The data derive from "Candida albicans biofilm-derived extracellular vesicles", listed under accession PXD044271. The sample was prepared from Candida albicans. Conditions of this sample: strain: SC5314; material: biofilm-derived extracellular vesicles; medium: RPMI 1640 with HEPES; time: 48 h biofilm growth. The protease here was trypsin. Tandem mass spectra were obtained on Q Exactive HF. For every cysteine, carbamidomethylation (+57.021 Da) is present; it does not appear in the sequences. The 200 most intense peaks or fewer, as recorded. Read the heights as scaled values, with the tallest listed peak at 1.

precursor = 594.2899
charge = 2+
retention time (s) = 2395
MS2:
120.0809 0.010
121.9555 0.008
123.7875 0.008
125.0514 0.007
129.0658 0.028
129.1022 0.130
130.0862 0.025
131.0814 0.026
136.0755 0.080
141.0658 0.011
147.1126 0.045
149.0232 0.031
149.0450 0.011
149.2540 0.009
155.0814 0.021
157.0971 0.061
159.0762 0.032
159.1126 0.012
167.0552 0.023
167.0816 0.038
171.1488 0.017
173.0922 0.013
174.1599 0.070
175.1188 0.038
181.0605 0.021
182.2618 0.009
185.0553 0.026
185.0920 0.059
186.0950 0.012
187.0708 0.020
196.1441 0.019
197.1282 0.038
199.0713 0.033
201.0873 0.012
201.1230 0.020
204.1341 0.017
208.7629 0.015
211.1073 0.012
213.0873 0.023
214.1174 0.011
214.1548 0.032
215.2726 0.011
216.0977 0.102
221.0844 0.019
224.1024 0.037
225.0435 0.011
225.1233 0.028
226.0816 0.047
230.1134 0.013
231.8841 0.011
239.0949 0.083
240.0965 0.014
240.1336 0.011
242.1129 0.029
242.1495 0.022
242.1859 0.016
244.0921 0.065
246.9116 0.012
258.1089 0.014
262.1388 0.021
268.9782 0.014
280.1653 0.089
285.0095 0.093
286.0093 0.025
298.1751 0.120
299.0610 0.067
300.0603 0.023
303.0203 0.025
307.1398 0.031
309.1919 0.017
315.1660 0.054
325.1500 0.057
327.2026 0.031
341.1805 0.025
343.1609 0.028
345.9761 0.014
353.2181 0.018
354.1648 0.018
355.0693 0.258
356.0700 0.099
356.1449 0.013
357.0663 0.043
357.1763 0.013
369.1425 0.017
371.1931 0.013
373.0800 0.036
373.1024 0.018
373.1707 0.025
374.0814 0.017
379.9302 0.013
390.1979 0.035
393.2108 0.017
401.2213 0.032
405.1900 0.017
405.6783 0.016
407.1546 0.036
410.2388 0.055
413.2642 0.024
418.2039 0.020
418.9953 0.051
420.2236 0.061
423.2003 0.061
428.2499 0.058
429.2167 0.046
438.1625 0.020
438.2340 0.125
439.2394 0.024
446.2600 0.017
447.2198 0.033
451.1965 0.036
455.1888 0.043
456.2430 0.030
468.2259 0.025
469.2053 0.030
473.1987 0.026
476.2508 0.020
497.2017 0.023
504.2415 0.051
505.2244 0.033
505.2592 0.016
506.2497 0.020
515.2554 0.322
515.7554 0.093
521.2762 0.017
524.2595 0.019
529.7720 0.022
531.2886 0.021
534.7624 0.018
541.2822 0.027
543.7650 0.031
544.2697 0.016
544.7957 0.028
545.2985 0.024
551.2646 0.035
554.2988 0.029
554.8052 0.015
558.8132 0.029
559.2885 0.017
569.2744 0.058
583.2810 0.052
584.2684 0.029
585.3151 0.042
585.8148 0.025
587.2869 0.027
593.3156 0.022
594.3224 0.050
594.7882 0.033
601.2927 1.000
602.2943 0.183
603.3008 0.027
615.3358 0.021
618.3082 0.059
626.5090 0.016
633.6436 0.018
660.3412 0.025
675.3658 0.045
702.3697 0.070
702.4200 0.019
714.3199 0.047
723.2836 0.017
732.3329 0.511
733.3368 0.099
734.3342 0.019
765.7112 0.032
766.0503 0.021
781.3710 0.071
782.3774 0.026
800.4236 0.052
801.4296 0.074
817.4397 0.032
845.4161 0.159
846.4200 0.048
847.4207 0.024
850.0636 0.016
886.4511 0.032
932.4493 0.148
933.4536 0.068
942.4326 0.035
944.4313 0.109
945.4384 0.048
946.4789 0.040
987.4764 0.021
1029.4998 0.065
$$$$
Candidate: TGPSLMPGGNEK, 99%
Modifications: none
Chemical formula: C49H82N14O18S
Share of listed intensity explained: 55%
Residues whose order the peaks leave open: N10-E11
Fragment annotation:
y(1)-H2O+	129.1022
y(1)-NH3+	130.0862
a(2)+	131.0814
b(2)-H2O+	141.0658
y(1)+	147.1126
int. GP	155.0814
int. PS-CO	157.0971
b(2)+	159.0762
int. PS-H2O	167.0816
int. PS	185.0920
int. PS 13C	186.0950
int. SL	201.1230
int. NE-CO	216.0977
int. GPS-H2O	224.1024
int. NE-H2O	226.0816
int. GPS	242.1129
int. NE	244.0921
int. PSL-H2O	280.1653
int. PSL	298.1751
a(4)+	315.1660
b(4)-H2O+	325.1500
b(4)+	343.1609
y(3)-NH3+	373.1707
y(3)+	390.1979
a(5)+	428.2499
int. PSLM	429.2167
b(5)-H2O+	438.2340
b(5)-H2O+ 13C	439.2394
y(4)+	447.2198
int. PGGNE	455.1888
b(5)+	456.2430
y(5)+	504.2415
y(10)-H2O++	506.2497
y(10)++	515.2554
y(10)++ 13C	515.7554
y(11)-H2O++	534.7624
y(11)++	543.7650
y(11)++ 13C	544.2697
a(6)+	559.2885
b(6)-H2O+	569.2744
y(6)-H2O+	583.2810
y(6)-NH3+	584.2684
b(6)+	587.2869
y(6)+	601.2927
y(6)+ 13C	602.2943
y(6)+ 13C2	603.3008
y(7)-H2O+	714.3199
y(7)+	732.3329
y(7)+ 13C	733.3368
y(7)+ 13C2	734.3342
y(8)+	845.4161
y(8)+ 13C	846.4200
y(8)+ 13C2	847.4207
y(9)+	932.4493
y(9)+ 13C	933.4536
y(10)+	1029.4998